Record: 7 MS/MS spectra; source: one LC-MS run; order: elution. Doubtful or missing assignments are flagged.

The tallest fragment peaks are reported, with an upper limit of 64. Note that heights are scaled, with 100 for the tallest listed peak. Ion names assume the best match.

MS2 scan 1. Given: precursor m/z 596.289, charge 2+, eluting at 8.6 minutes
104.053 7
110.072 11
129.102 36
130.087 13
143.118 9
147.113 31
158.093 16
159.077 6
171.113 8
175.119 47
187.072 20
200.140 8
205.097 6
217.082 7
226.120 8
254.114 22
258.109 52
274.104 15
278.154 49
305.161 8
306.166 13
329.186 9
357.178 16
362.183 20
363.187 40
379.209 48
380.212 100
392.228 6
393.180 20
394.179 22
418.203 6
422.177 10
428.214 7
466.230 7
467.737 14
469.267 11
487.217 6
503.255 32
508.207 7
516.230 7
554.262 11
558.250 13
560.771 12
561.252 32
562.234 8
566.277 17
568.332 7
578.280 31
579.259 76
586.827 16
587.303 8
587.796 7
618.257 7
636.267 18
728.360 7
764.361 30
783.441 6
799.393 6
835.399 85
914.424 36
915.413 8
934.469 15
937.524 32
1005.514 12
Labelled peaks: y1+ at 147.113, y2+ at 278.154, y3+ at 393.180, y4+ at 508.207, y5+ at 636.267, y6+ at 764.361, y7+ at 835.399, y7++ at 418.203, y8+ at 934.469, y8++ at 467.737, y9+ at 1005.514, y9++ at 503.255, y10++ at 560.771, b2+ at 187.072, b3+ at 258.109, b4+ at 357.178, b5+ at 428.214, b8+ at 799.393, b9+ at 914.424, y1-H2O+ at 129.102, y1-NH3+ at 130.087, y5-H2O+ at 618.257, a2+ at 159.077, KQDD internal at 487.217, imm. M at 104.053
Peptide: ADAVAKQDDMK (secure)

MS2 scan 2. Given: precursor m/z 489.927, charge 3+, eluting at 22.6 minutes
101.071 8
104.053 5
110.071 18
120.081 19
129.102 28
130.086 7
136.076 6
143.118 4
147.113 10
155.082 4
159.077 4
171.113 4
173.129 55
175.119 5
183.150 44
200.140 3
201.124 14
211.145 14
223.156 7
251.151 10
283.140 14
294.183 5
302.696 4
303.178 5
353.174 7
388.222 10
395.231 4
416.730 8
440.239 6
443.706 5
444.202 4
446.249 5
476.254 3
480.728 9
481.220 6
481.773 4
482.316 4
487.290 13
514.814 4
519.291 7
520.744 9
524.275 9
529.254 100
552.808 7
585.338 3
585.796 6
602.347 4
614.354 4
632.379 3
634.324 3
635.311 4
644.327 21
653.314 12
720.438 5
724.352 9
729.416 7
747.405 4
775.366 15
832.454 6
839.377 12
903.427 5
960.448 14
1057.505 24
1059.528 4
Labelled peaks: y1+ at 175.119, y2+ at 303.178, y3+ at 440.239, y5+ at 644.327, y6+ at 775.366, y7+ at 903.427, y8+ at 960.448, y8++ at 480.728, y9+ at 1057.505, y9++ at 529.254, y10++ at 585.796, y11++ at 634.324, b2+ at 201.124, y7-NH3++ at 443.706, y9-NH3++ at 520.744, a2+ at 173.129, PG internal at 155.082, PL-CO internal at 183.150, PL internal at 211.145, PGQ internal at 283.140, imm. Q at 101.071, imm. M at 104.053, imm. H at 110.071, imm. F at 120.081
Peptide: TVPLPGQMGFHQR (secure)

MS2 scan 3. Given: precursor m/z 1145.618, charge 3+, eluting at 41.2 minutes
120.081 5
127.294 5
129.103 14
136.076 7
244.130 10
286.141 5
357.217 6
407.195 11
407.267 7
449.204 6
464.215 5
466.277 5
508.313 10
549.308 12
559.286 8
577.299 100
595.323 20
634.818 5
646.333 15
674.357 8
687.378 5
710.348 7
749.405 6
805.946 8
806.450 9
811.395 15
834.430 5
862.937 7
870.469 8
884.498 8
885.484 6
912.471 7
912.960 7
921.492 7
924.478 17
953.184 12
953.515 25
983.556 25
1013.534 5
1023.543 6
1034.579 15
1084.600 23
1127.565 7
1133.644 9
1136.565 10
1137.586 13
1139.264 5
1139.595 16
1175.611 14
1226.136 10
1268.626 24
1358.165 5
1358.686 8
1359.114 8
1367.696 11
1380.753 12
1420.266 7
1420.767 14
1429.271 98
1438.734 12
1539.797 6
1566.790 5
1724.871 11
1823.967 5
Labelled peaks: y3+ at 466.277, y4+ at 595.323, y5+ at 710.348, y6+ at 811.395, y7+ at 924.478, y8+ at 1023.543, y9+ at 1137.586, y10+ at 1268.626, y10++ at 634.818, y11+ at 1367.696, y12+ at 1438.734, y13+ at 1566.790, y14++ at 834.430, y15+ at 1724.871, y15++ at 862.937, y16+ at 1823.967, y16++ at 912.471, y21++ at 1175.611, y22++ at 1226.136, y25++ at 1380.753, y26++ at 1429.271, b2+ at 244.130, b3+ at 357.217, b5+ at 577.299, b6+ at 674.357, b8+ at 884.498, b9+ at 983.556, b10+ at 1084.600, b14++ at 749.405, b15++ at 805.946, b27++ at 1420.266, y1-H2O+ at 129.103, y26-NH3++ at 1420.767, b5-H2O+ at 559.286, a5+ at 549.308, precursor-H2O+++ at 1139.264, precursor-NH3+++ at 1139.595, DLG internal at 286.141, PPLV internal at 407.267, DLGY internal at 449.204, PPLVT internal at 508.313, imm. Y at 136.076, b15++ iso1 at 806.450
Peptide: KDLGYPPLVTPTSQIVGTQAVMNVLTDERYK isolated at M+1 (secure)

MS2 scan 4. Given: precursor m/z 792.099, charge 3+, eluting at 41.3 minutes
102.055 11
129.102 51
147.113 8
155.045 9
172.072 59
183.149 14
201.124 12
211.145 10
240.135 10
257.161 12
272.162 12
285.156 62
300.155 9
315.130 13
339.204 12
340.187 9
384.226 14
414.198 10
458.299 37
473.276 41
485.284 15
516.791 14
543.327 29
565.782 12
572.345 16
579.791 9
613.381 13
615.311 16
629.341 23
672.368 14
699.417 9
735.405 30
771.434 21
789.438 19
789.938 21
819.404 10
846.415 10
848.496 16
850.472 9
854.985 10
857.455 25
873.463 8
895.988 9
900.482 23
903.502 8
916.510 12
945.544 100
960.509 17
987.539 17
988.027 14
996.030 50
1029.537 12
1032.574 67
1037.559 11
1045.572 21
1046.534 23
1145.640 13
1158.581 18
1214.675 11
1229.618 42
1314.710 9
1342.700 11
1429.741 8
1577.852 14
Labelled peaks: y1+ at 147.113, y4+ at 458.299, y5+ at 572.345, y6+ at 735.405, y7+ at 848.496, y8+ at 945.544, y8++ at 473.276, y9+ at 1032.574, y9++ at 516.791, y14+ at 1577.852, y14++ at 789.438, y16++ at 895.988, y17++ at 960.509, y18++ at 996.030, y19++ at 1045.572, b2+ at 172.072, b3+ at 285.156, b4+ at 384.226, b11+ at 1158.581, b12+ at 1229.618, b13+ at 1342.700, b14+ at 1429.741, y1-H2O+ at 129.102, b2-NH3+ at 155.045, a3+ at 257.161, a13+ at 1314.710, PL-CO internal at 183.149, IS internal at 201.124, PL internal at 211.145, AIS internal at 272.162, VAE internal at 300.155, AEN internal at 315.130, VAEN internal at 414.198, imm. E at 102.055, y14++ iso1 at 789.938
Peptide: GNLVAENVPLEAISPLYNPTIK + a sodium ion in place of a proton (+21.982 Da) (site open) (probable)

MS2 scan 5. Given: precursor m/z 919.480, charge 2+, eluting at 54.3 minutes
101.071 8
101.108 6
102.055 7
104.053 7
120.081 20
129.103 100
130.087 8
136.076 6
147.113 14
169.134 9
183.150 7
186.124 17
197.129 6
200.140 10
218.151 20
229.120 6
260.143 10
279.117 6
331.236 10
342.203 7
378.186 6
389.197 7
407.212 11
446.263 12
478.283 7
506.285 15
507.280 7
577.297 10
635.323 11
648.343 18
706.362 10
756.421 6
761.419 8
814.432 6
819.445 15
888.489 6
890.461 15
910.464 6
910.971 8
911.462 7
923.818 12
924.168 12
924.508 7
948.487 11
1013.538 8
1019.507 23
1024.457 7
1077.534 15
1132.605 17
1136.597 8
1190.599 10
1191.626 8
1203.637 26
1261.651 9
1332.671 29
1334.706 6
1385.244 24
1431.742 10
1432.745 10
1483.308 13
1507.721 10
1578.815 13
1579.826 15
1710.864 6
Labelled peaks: y1+ at 147.113, y2+ at 218.151, y3+ at 331.236, y4+ at 446.263, y5+ at 577.297, y6+ at 648.343, y7+ at 761.419, y8+ at 890.461, y9+ at 1019.507, y10+ at 1132.605, y11+ at 1203.637, y12+ at 1332.671, y13+ at 1431.742, y14+ at 1578.815, b2+ at 260.143, b3+ at 407.212, b4+ at 506.285, b5+ at 635.323, b6+ at 706.362, b7+ at 819.445, b8+ at 948.487, b9+ at 1077.534, b10+ at 1190.599, b11+ at 1261.651, b13+ at 1507.721, y1-H2O+ at 129.103, y1-NH3+ at 130.087, y2-H2O+ at 200.140, b3-H2O+ at 389.197, a1+ at 101.108, a4+ at 478.283, precursor-H2O++ at 910.464, precursor-NH3++ at 910.971, VE internal at 229.120, MF internal at 279.117, MFV internal at 378.186, imm. E at 102.055, imm. M at 104.053, imm. F at 120.081, y13+ iso1 at 1432.745, y14+ iso1 at 1579.826
Peptide: KMFVEALEEIAMDIAK (secure)

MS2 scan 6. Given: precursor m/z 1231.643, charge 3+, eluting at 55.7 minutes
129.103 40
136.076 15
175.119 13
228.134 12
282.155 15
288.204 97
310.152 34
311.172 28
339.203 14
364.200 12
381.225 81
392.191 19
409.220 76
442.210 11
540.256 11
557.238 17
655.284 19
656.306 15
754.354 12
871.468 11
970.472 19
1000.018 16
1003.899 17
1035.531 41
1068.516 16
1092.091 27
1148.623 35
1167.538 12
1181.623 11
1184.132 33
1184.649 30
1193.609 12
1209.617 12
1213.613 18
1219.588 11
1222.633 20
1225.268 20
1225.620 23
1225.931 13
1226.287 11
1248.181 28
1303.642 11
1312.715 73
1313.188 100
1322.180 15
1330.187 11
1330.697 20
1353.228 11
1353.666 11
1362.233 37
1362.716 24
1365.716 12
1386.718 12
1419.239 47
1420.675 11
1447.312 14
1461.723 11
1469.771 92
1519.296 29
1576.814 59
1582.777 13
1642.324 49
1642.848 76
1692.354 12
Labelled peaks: y1+ at 175.119, y2+ at 288.204, y19++ at 1000.018, y20++ at 1035.531, y21++ at 1092.091, y22++ at 1148.623, y23++ at 1184.132, y24++ at 1248.181, y25++ at 1312.715, y26++ at 1362.233, y27++ at 1419.239, y28++ at 1469.771, y29++ at 1519.296, y30++ at 1576.814, y31++ at 1642.324, b3+ at 310.152, b4+ at 409.220, b5+ at 540.256, b6+ at 655.284, b7+ at 754.354, b10+ at 1068.516, y26-H2O++ at 1353.228, b26-H2O++ at 1303.642, a3+ at 282.155, a4+ at 381.225, precursor-NH3+++ at 1225.620
Peptide: H(+15.99)GVVMDVTNVEQALIAEEAGATAVMALERVPADIR isolated at M+1 (probable)

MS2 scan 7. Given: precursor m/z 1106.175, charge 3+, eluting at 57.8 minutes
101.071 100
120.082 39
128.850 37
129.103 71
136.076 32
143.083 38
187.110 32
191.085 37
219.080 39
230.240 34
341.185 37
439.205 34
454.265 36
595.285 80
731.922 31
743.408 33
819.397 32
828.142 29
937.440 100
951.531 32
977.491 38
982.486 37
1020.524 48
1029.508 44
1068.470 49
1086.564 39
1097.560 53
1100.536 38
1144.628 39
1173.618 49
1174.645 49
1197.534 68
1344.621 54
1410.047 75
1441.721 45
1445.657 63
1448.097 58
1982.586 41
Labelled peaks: y5+ at 595.285, y9+ at 937.440, y10+ at 1068.470, y11+ at 1197.534, y12+ at 1344.621, y13+ at 1445.657, b7+ at 819.397, imm. Q at 101.071, imm. F at 120.082
Peptide: KNMM(+15.99)NAIAFSSVMEQTATFEMGDAVGSFER isolated at M+1 (outside chance); or KNM(+15.99)MNAIAFSSVMEQTATFEMGDAVGSFER isolated at M+1 (outside chance)
Localization is not certain.

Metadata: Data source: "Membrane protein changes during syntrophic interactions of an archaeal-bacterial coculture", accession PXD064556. Organisms in this study: Nitratidesulfovibrio vulgaris str. Hildenborough and Methanococcus maripaludis S2. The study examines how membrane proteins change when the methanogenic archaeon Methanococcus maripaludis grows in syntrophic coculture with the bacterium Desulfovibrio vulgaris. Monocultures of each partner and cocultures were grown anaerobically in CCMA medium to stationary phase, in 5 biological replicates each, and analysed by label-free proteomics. Sample conditions: treatment: monoculture; material: whole cells; medium: CCMA medium, anaerobic, 37 °C; time: stationary phase. Digestion: trypsin. Note that the data were acquired on Orbitrap Exploris 480 with HCD fragmentation.